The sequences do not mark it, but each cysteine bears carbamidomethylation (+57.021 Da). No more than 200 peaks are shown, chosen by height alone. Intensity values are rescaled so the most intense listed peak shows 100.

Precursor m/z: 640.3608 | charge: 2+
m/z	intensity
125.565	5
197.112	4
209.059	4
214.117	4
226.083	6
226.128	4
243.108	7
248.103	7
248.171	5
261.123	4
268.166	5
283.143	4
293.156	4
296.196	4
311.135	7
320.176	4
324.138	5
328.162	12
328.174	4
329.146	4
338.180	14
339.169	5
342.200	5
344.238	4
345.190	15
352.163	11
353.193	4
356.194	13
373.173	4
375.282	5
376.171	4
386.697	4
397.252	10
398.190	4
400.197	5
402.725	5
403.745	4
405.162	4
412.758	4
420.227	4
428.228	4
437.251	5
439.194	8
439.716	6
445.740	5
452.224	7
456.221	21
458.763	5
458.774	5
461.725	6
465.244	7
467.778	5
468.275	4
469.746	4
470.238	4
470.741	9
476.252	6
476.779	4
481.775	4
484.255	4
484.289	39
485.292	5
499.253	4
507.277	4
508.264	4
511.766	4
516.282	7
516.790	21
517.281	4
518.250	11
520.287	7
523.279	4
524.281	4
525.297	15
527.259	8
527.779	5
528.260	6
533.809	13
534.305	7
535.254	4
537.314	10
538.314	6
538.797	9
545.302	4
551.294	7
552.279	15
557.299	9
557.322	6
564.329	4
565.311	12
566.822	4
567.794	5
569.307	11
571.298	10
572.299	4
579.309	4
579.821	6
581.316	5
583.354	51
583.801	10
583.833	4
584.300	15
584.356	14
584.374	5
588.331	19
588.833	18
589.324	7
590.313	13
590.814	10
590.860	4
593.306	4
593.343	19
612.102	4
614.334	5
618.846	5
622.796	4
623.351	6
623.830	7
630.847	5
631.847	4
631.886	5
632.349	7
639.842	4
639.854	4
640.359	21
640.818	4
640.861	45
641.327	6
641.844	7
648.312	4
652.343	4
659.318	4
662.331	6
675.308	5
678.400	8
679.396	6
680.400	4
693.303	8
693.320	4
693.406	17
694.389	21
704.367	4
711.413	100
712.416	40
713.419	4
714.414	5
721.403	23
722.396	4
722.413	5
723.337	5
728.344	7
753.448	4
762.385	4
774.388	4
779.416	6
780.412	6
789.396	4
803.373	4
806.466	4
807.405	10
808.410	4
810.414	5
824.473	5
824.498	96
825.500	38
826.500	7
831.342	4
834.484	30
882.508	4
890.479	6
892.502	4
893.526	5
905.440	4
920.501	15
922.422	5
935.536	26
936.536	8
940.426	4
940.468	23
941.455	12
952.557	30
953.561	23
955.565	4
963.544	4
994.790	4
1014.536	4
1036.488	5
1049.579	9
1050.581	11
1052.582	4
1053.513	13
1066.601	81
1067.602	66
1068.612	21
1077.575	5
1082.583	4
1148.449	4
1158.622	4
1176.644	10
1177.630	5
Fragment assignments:
- y3 +HLK, 397.25
- y4 +S, 484.29
- y5 +V, 583.35
- y6 +Q, 711.41
- y7 +I, 824.50
- y7++, 412.76
- y8 +Q, 952.56
- y8++, 476.78
- y9 +N, 1066.60
- y9++, 533.81
- b2 +NV, 214.12
- b3 +N, 328.16
- b4 +Q, 456.22
- b5 +I, 569.31
- y6-H2O, 693.41
- y6-NH3, 694.39
- y7-H2O++, 403.75
- y8-NH3, 935.54
- y8-H2O++, 467.78
- y9-NH3, 1049.58
- y9-NH3++, 525.30
- b3-NH3, 311.14
- b4-NH3, 439.19
- b5-H2O, 551.29
- b5-NH3, 552.28
- b7-NH3, 779.42
- a4, 428.23
- precursor++, 640.36
- int(NQ), 243.11
- int(SHL), 338.18
- int(NQI), 356.19
- int(VSHL), 437.25
- int(QVSH), 452.22
- int(NQIQ), 484.26
- y8-H2O++ isotope, 468.28
- y4 isotope, 485.29
- y6 isotope, 712.42
- y6 2nd isotope, 713.42
- b7-NH3 isotope, 780.41
- y7 isotope, 825.50
- y7 2nd isotope, 826.50
- y8-NH3 isotope, 936.54
- y8 isotope, 953.56
- y9-NH3 isotope, 1050.58
- y9 isotope, 1067.60
- y9 2nd isotope, 1068.61
Top candidate: NVNQIQVSHLK (confidence 0.99)
Mods: none; Chemical formula: C55H94N18O17; Theoretical neutral mass: 1278.7044 Da; Precursor error: +2.0 ppm; Intensity explained: 47%; Backbone bonds with an ion: 7 of 10; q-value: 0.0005; Neutral mass: 1278.707 Da; Residues the ladder does not order: N1-V2, H9-K11

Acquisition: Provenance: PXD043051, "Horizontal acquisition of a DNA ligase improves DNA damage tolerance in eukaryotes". The sample was prepared from Adineta vaga. Conditions of this sample: material: whole animal soluble protein extract. The proteins underwent trypsin digestion. Spectra were acquired on timsTOF Pro.